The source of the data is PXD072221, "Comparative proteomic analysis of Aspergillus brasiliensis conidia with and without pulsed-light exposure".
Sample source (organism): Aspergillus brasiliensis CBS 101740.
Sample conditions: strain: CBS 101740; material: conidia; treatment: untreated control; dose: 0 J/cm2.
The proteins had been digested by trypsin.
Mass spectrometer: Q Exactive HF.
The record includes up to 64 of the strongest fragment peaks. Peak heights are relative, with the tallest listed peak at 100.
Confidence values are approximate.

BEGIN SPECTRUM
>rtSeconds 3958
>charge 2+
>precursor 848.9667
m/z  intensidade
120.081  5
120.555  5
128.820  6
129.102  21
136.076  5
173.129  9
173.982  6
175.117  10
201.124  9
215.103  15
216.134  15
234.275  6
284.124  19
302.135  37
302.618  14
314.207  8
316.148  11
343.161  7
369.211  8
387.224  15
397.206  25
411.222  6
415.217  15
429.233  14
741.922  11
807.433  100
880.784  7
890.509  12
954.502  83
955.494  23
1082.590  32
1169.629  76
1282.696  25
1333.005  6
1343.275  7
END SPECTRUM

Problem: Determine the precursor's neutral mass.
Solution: Taking the proton mass 1.00728 off the m/z and then multiplying by 2 gives 1695.919 Da.

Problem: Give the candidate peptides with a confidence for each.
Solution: VDSLLSKFPTSLYAR
Conf.: 99%

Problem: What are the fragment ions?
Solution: F immonium = 120.081; Y immonium = 136.076; int(SL-CO) = 173.129; y1 = 175.117; int(SL) = 201.124; b2 = 215.103; int(SK) = 216.134; b3-H2O = 284.124; b3 = 302.135; int(SLL) = 314.207; int(DSL) = 316.148; a4 = 387.224; b4-H2O = 397.206; b4 = 415.217; int(DSLL) = 429.233; y13++ = 741.922; y7 = 807.433; b8 = 890.509; y8 = 954.502; y9 = 1082.590; y10 = 1169.629; y11 = 1282.696